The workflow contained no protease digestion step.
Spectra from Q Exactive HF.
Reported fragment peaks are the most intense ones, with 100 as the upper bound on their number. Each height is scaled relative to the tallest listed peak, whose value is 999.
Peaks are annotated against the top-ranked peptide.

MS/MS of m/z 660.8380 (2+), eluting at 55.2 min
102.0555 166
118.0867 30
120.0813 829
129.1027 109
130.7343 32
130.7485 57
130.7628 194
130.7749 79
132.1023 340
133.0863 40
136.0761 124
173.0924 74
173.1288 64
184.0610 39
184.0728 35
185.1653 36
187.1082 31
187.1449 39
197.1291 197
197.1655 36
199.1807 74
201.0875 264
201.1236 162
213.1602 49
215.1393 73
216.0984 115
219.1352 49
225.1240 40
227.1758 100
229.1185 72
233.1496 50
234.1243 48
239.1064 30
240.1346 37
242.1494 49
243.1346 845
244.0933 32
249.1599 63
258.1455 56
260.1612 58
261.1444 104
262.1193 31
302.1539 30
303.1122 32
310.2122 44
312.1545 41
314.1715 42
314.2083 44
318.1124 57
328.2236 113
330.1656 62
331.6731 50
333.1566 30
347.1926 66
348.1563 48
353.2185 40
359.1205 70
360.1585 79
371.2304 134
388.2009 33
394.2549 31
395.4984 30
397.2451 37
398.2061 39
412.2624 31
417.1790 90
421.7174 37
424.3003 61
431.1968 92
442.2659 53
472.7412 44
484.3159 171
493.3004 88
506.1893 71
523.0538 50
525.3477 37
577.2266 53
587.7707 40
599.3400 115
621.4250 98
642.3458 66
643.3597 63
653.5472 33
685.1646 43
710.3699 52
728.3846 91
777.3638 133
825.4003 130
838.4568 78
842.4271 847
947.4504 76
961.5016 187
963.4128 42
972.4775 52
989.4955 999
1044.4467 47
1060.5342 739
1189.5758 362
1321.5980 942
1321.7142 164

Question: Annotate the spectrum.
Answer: {"132.1023": "y1 +L", "261.1444": "y2 +E", "258.1455": "b2 +KE", "371.2304": "b3 +I", "484.3159": "b4 +I", "599.3400": "b5 +D", "728.3846": "b6 +E", "842.4271": "b7 +N", "421.7174": "b7²⁺", "989.4955": "b8 +F", "1060.5342": "b9 +A", "1189.5758": "b10 +E", "243.1346": "y2-H2O", "314.1715": "y3-H2O", "240.1346": "b2-H2O", "353.2185": "b3-H2O", "710.3699": "b6-H2O", "825.4003": "b7-NH3", "972.4775": "b8-NH3", "961.5016": "a8", "173.0924": "int. AE-CO", "199.1807": "int. II-CO", "201.0875": "int. AE", "201.1236": "int. ID-CO", "216.0984": "int. EN-CO", "227.1758": "int. II", "229.1185": "int. ID", "234.1243": "int. NF-CO", "244.0933": "int. EN", "262.1193": "int. NF", "333.1566": "int. NFA", "348.1563": "int. FAE", "359.1205": "int. DEN", "506.1893": "int. DENF", "102.0555": "E immonium", "120.0813": "F immonium"}

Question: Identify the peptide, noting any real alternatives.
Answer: KEIIDENFAEL - 99%

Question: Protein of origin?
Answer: LINE-1 type transposase domain-containing protein 1 (L1TD1, Q5T7N2), residues 722 to 732.